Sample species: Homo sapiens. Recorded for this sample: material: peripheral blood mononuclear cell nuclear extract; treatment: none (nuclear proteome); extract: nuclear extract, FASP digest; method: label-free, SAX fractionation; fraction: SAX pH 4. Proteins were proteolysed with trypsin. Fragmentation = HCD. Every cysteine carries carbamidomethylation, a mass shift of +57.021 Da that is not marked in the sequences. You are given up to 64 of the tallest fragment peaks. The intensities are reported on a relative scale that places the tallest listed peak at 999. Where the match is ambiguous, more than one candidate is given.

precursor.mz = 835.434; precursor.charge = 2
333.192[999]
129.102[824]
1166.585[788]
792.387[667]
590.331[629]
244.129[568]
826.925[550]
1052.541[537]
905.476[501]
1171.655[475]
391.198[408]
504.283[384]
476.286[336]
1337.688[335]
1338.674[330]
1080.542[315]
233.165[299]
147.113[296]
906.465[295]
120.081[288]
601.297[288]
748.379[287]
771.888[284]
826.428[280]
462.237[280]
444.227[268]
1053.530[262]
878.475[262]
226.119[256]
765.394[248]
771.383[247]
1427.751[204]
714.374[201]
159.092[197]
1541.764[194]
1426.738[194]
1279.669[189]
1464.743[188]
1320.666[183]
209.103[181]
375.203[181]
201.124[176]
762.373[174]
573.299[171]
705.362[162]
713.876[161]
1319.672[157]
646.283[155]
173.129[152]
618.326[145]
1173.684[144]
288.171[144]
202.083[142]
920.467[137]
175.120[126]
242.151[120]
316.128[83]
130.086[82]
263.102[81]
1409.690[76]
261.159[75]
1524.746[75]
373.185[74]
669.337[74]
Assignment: KDFINFISDKEWK (near certain, 99%)
Backbone bonds with an ion: 12 of 12
Taxon: Homo sapiens
Labelled peaks:
m/z 120.081: Imm-F
m/z 129.102: y1-H2O
m/z 130.086: y1-NH3
m/z 147.113: y1
m/z 159.092: Imm-W
m/z 173.129: int IS-CO
m/z 201.124: int IS
m/z 226.119: b2-H2O
m/z 233.165: int FI-CO
m/z 244.129: b2
m/z 261.159: int FI
m/z 263.102: int DF
m/z 316.128: int EW
m/z 333.192: y2
m/z 373.185: b3-H2O
m/z 375.203: int FIN
m/z 391.198: b3
m/z 444.227: y3-H2O
m/z 462.237: y3
m/z 476.286: a4
m/z 504.283: b4
m/z 573.299: y4-NH3
m/z 590.331: y4
m/z 601.297: b5-NH3
m/z 618.326: b5
m/z 669.337: b11++
m/z 705.362: y5
m/z 713.876: y11++
m/z 714.374: y11++ isotope
m/z 762.373: b12++
m/z 765.394: b6
m/z 771.383: y12++
m/z 771.888: y12++ isotope
m/z 792.387: y6
m/z 826.428: precursor-H2O++
m/z 826.925: precursor-NH3++
m/z 878.475: b7
m/z 905.476: y7
m/z 1052.541: y8
m/z 1080.542: b9
m/z 1166.585: y9
m/z 1279.669: y10
m/z 1319.672: b11-H2O
m/z 1320.666: b11-H2O isotope
m/z 1337.688: b11
m/z 1426.738: y11
m/z 1427.751: y11 isotope
m/z 1524.746: y12-NH3
m/z 1541.764: y12